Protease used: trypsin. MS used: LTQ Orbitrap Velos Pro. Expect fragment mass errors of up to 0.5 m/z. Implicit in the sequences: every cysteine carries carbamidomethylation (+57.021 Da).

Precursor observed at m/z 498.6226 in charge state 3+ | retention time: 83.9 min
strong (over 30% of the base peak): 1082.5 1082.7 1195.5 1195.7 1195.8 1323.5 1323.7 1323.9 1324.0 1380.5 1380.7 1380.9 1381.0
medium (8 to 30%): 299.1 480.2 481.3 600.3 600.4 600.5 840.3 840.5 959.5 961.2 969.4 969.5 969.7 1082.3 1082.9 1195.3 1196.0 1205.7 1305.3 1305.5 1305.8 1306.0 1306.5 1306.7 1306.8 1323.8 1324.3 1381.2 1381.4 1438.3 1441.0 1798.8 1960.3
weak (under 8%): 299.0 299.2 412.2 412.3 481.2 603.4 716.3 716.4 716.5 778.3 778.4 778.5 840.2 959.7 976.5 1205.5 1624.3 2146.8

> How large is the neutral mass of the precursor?
(m/z − 1.00728) × 3 = 1492.846 Da.

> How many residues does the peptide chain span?
The peptide has 14 residues.

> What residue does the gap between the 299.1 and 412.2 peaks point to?
gap=113.1; residue=leucine or isoleucine (L/I); residue mass=113.1

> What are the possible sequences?
IGQILEIHLGMAAK
Conf.: 0.90

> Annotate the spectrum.
y13 1380.7
y11 1195.7
y10 1082.7
y12 1323.9
y12-H2O 1305.8
y9 969.5
y8 840.5
b3 299.1
b11 1205.7
b11++ 603.4
b4 412.2

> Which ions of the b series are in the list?
b3, b4 and b11.

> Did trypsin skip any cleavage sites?
Missed sites: 0.